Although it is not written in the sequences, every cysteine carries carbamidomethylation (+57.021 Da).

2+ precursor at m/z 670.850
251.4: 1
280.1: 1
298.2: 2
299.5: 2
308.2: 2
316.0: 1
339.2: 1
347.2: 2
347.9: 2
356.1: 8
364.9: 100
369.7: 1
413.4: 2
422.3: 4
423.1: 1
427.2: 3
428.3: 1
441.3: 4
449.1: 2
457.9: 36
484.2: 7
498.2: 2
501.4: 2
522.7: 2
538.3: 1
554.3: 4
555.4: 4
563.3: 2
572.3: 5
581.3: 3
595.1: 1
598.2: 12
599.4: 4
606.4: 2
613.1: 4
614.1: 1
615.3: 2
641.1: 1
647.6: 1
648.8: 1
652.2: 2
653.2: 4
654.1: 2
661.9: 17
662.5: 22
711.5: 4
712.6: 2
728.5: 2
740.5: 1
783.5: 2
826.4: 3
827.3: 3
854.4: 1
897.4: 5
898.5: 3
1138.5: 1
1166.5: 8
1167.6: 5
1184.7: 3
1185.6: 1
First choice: (-nh3)-QSVEADINGLRR (almost certain)
Explained intensity: 66%
Backbone bonds with an ion: 6 of 11
Observed mass: 1339.685 Da
Residues the ladder does not order: Q1-V3, N8-R11
Fragment annotation: 615.3 = y5+; 364.9 = y6++; 422.3 = y7++; 457.9 = y8++; 298.2 = b3+; 427.2 = b4+; 613.1 = b6+; 1166.5 = b11+; 484.2 = y4-NH3+; 598.2 = y5-NH3+; 711.5 = y6-NH3+; 826.4 = y7-NH3+; 661.9 = p-H2O++; 428.3 = b4+ iso1; 599.4 = y5-NH3+ iso1; 614.1 = b6+ iso1; 712.6 = y6-NH3+ iso1; 1167.6 = b11+ iso1

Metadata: This one is from Homo sapiens. The mass spectrometer was LTQ FT. Fragments were measured at unit resolution, so match them within 0.5 m/z.